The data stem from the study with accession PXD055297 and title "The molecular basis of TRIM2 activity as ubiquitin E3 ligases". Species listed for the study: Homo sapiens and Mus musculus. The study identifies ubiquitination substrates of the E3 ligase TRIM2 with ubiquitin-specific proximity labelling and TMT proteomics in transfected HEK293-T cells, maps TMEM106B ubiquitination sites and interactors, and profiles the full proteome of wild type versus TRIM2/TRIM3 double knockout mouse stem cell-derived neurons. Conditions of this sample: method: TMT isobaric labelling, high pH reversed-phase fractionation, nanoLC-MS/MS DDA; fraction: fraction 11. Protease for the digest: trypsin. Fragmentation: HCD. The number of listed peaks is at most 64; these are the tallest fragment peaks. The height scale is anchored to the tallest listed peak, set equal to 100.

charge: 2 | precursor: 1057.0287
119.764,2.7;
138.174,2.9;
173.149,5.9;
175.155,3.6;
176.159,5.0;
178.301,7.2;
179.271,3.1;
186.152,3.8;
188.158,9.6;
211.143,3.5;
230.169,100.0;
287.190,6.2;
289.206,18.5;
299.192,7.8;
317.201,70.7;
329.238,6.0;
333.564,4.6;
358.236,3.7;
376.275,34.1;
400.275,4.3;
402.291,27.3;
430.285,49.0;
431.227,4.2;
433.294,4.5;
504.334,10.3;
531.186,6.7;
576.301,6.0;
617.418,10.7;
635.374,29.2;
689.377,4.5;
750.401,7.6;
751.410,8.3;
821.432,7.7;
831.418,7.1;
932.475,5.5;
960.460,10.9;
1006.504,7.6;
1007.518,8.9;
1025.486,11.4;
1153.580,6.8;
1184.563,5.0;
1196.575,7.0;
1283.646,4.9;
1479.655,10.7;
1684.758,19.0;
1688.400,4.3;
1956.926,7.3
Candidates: {"[+229.1629]-SLPSGC[+57.0215]EFGQADMQK[+229.1629]": 0.99}
Chemical formula: C84[13C]8H147N21[15N]2O29S2; Theoretical neutral mass: 2112.0386 Da; Cleavages seen: 10 of 14; Neutral mass: 2112.043 Da; Order taken from the database: P3-C6, G9-Q10
Assignments: 376.275 y1 | 504.334 y2 | 635.374 y3 | 750.401 y4 | 821.432 y5 | 1006.504 y7 | 1153.580 y8 | 317.201 b1 | 430.285 b2 | 831.418 b6 | 960.460 b7 | 932.475 y6-NH3 | 289.206 a1 | 402.291 a2 | 211.143 internal LP | 531.186 internal PSGC[+57.0215]E | 230.169 whole tag